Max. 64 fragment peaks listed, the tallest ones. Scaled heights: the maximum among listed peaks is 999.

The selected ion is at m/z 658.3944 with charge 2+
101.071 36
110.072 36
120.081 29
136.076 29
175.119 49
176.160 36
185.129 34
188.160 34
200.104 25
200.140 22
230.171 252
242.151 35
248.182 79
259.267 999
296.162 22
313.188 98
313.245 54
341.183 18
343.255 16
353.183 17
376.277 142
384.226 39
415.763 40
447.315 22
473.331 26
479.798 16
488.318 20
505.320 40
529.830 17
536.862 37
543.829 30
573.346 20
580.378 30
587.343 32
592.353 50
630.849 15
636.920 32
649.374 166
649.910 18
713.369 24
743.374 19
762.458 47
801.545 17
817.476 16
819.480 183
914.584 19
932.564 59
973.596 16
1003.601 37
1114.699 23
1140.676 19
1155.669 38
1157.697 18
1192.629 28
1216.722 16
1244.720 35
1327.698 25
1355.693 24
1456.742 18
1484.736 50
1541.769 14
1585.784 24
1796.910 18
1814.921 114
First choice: ALQALGLGSEK[TMT6plex]
Estimated confidence: firm, 99%
Mods: a TMT 6/10/11-plex tag on K11; Mass error: +2.5 ppm; Backbone bonds with an ion: 9 of 10; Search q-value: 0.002; Taxon: Bacillus subtilis
Annotated peaks:
101.071,imm Q
185.129,b(2)
230.171,tag ion
242.151,internal-ALG
296.162,b(3)-NH3
313.188,b(3)
376.277,y(1)
384.226,b(4)
505.320,y(2)
592.353,y(3)
649.374,y(4)
762.458,y(5)
819.480,y(6)
932.564,y(7)
1003.601,y(8)

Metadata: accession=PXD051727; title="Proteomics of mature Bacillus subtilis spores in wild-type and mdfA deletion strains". Species of origin: Bacillus subtilis PY79. Sample conditions: strain: PY79; material: mature spores; extract: high pH reversed-phase peptide fraction; fraction: 4. The peptides result from digestion with trypsin. Acquisition was done on Orbitrap Fusion.